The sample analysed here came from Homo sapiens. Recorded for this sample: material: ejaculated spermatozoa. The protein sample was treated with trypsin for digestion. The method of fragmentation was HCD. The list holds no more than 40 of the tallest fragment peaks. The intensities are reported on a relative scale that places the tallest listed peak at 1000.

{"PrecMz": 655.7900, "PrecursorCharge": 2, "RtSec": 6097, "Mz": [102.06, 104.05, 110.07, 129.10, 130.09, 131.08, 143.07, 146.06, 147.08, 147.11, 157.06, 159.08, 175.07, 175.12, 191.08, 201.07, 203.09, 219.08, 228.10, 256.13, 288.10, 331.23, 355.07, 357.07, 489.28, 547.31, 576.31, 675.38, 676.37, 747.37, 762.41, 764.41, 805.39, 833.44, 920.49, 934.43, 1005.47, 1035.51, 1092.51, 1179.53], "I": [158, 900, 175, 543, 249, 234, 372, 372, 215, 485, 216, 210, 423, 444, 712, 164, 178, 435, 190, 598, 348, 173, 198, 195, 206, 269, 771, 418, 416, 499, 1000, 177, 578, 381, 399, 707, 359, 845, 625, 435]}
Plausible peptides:
  MSSAEEESEAIK, probability 99%
PTMs: none
Calculated monoisotopic mass: 1309.5708 Da
Error: -4.1 ppm
Bonds covered: 8 of 11
Protein: Dynein axonemal intermediate chain 7 (DNAI7, Q6TDU7)
Protein positions: 328-339
Protein's organism: Homo sapiens
Observed mass: 1309.565 Da
Order taken from the database: S8-E9, A10-I11
Marked peaks: {"147.11": "y1+", "331.23": "y3+", "547.31": "y5+", "805.39": "y7+", "934.43": "y8+", "1005.47": "y9+", "1092.51": "y10+", "1179.53": "y11+", "219.08": "b2+", "129.10": "y1-H2O+", "130.09": "y1-NH3+", "201.07": "b2-H2O+", "288.10": "b3-H2O+", "191.08": "a2+", "102.06": "immonium E", "104.05": "immonium M"}